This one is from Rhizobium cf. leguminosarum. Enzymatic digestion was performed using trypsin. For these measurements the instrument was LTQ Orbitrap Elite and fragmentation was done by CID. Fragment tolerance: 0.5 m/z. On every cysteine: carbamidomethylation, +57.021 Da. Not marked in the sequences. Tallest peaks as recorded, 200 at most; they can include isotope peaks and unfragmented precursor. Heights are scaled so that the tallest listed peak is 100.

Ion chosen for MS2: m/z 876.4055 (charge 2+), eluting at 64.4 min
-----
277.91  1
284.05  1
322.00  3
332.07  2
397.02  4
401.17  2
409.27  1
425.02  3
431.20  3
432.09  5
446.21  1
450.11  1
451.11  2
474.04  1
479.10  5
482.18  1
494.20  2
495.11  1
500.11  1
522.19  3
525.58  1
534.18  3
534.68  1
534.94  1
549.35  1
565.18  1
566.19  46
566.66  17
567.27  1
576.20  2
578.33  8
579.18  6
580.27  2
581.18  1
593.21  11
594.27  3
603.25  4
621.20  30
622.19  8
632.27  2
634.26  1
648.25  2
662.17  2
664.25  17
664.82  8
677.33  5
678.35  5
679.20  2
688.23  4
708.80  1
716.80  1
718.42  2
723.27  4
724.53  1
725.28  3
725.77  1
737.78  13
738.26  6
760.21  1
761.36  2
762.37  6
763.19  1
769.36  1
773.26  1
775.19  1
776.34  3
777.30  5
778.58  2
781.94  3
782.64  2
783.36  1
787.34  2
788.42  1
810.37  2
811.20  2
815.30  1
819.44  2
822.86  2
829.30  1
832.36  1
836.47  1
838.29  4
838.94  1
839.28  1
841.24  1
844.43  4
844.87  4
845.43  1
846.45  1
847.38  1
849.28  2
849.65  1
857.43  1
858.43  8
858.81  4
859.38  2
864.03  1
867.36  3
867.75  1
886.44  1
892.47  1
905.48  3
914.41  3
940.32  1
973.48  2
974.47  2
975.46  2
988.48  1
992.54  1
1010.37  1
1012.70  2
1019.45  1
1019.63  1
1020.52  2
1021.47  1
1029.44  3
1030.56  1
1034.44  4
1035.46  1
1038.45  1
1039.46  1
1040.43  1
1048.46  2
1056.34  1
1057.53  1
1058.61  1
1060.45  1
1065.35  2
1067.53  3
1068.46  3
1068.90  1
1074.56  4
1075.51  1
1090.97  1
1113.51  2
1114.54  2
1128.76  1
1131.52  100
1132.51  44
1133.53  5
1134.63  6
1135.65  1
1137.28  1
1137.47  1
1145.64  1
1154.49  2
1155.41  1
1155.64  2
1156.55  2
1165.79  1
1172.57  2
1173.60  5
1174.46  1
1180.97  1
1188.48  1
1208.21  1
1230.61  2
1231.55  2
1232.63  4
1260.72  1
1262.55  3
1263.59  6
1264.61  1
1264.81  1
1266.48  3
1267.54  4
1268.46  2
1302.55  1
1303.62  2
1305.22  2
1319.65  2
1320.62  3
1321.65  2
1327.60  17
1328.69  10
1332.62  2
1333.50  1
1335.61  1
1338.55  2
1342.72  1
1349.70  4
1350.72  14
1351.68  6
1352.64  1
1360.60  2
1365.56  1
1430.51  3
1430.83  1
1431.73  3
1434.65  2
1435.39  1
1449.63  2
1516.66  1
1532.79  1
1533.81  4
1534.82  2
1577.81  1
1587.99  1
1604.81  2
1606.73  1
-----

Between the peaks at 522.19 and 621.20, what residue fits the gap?
Gap: 99.01 | Match: valine (V) | Residue mass: 99.07

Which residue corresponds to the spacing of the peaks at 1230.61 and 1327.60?
The separation is 96.99, consistent with proline (P) at residue mass 97.05.

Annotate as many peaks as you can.
y2 322.00; y6 723.27; y7 838.29; y9 1034.44; y10 1131.52; y10++ 566.19; y11 1230.61; y12 1327.60; y12++ 664.25; y13++ 737.78; b4 425.02; b5 522.19; b6 621.20; b9 914.41; b10 1029.44; b14 1430.51; b6-H2O 603.25; a6 593.21; b6 iso1 622.19; b10 iso1 1030.56; y9 iso1 1035.46; y10 iso1 1132.51; y11 iso1 1231.55; y12 iso1 1328.69

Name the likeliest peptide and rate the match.
GGYFPVPPVDSAQDM(+15.99)R (prob. 99%)

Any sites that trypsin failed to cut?
No.

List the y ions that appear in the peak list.
y2, y6, y7, y9, y10, y11, y12 and y13.